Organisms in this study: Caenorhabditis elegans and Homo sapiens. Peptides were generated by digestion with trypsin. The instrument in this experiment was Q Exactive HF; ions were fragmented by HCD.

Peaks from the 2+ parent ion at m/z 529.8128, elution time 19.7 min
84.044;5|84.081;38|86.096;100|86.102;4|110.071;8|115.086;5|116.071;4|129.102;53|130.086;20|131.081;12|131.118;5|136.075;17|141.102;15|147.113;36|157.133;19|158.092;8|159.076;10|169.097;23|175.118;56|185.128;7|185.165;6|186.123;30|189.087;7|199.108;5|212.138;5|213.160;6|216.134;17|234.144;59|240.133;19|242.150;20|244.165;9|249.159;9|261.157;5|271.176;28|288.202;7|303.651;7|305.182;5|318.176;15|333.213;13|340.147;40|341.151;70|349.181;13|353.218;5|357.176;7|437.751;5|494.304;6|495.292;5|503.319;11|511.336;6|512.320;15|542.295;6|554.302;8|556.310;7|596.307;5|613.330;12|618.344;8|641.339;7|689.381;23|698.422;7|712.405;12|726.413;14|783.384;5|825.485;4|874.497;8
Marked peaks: no assignments
Suggested sequence: no peptide assigned
Precursor neutral mass: 1057.611 Da